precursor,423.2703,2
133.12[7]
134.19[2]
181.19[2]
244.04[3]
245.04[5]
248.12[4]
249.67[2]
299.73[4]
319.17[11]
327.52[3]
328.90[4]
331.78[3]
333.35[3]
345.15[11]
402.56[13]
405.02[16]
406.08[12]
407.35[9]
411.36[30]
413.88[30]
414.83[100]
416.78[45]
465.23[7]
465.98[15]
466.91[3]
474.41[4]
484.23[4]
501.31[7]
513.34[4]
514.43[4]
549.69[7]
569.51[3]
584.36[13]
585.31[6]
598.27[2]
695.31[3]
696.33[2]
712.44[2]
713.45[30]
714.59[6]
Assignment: K(+4.03)EAPAPPK(+4.03)
Confidence in the match: very high, 99%
Mods: a SILAC label on K1 and a SILAC label on K8
Chemical formula: C38H56[2H]8N10O11
Monoisotopic mass: 844.5258 Da
Bonds covered: 5 of 7
Protein: Large ribosomal subunit protein uL23 (RPL23A, P62750)
Protein positions: 7-14
Protein's organism: Homo sapiens
Measured neutral mass: 844.526 Da
Fragment matches: 413.88 precursor-H2O²⁺, 713.45 y7, 584.36 y6, 345.15 y3, 501.31 b5, 133.12 y1-H2O, 585.31 y6 M+1, 714.59 y7 M+1, 248.12 y2, 513.34 y5, 484.23 b5-NH3, 333.35 b3, 598.27 b6

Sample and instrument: The sample under study is from Homo sapiens. The digesting enzyme was trypsin. Measurements were performed with LTQ Orbitrap Elite as the instrument. Low-resolution MS/MS; allow 0.5 m/z on fragment masses.